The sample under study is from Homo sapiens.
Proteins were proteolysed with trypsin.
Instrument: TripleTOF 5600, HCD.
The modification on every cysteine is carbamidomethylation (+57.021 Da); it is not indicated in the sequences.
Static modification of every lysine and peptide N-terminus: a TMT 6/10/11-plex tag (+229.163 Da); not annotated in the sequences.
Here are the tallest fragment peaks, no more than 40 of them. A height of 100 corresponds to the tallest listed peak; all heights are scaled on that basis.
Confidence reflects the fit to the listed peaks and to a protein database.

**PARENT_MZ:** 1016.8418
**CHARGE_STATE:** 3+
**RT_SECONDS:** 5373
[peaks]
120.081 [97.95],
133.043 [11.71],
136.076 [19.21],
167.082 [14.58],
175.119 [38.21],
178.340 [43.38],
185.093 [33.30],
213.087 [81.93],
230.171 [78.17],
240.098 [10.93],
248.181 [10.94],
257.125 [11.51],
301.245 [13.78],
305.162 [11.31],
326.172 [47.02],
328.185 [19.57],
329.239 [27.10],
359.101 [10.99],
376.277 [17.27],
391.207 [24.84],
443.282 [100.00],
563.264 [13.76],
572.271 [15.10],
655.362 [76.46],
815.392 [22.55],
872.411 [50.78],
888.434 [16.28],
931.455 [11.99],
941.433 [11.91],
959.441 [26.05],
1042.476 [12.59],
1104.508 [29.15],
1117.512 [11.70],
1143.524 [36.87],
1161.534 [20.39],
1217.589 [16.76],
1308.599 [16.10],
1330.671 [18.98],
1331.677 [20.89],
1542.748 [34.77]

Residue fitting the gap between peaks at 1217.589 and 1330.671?
They sit 113.082 apart, and that matches leucine or isoleucine (L/I) (residue mass 113.084).

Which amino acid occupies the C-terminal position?
Arginine, symbol R.

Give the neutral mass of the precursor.
Computed: 3047.504 Da. Method: (m/z − 1.00728) × 3.

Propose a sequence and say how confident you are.
VNPDCGSTTFVVPDLLSEQQYFFR
Match confidence: very strong
Lower-ranked matches: nothing close

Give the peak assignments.
b2 443.28
Imm-F 120.08
int PD 213.09
intact tag 230.17
b4 655.36
b6 872.41
int PDL 326.17
y1 175.12
b9-H2O 1143.52
y12 1542.75
int PD-CO 185.09
y8 1104.51
b1 329.24
b7 959.44
b5 815.39
y10 isotope 1331.68
b9 1161.53
Imm-Y 136.08
y10 1330.67
y9 1217.59
y6 888.43
b10 1308.60
a1 301.25
b8-H2O 1042.48
b7-H2O 941.43
Imm-C(cam) 133.04
int QQ 257.13
y2-NH3 305.16

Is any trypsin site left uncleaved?
Missed sites: 0.

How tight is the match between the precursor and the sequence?
Calc. m/z 1016.8373, error +4.4 ppm.